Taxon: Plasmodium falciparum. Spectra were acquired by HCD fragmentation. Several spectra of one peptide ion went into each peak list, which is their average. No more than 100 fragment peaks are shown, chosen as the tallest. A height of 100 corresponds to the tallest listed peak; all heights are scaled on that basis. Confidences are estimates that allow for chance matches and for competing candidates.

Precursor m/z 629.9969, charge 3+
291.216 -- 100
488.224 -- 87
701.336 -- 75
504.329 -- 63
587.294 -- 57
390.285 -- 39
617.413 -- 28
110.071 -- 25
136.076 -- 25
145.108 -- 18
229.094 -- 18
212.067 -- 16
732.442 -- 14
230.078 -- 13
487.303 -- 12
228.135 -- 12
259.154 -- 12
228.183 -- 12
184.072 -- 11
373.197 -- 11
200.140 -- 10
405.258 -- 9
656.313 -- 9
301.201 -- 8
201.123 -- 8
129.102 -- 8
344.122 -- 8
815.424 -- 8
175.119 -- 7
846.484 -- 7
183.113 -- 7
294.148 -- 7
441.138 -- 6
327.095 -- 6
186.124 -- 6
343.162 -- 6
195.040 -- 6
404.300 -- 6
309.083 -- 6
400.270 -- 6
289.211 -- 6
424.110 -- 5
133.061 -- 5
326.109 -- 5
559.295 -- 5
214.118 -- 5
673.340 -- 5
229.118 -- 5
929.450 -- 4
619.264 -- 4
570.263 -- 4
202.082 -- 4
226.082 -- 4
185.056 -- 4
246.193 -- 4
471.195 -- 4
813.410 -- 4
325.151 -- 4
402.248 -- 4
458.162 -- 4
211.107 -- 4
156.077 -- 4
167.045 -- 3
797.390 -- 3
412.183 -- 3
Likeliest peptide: (+144.10)-NNDVNLNNNDINVK(+144.10) [firm, 99%]
PTMs: an iTRAQ 4-plex tag on the N-terminus and an iTRAQ 4-plex tag on K14
Chemical formula: C72[13C]6H130N24[15N]2O28
Calculated mass: 1886.9690 Da
Bond coverage: 11 of 13
Order not fixed by the main ion series: L6-N8
Marked peaks: 291.216 y(1), 488.224 b(3), 701.336 b(5), 504.329 y(3), 587.294 b(4), 390.285 y(2), 617.413 y(4), 145.108 tag ion, 229.094 internal-NN, 732.442 y(5), 230.078 internal-ND, 487.303 y(3)-NH3, 228.135 internal-NL, 259.154 b(1), 373.197 b(2), 200.140 internal-NL-CO, 201.123 internal-DI-CO, 344.122 internal-NND, 815.424 y(13) 2+, 846.484 y(6), 186.124 internal-VN-CO, 343.162 internal-NDI, 559.295 a(4), 214.118 internal-VN, 673.340 a(5), 229.118 internal-DI, 570.263 b(4)-NH3, 202.082 internal-ND-CO, 471.195 b(3)-NH3, 458.162 internal-NNND, 797.390 b(6)-NH3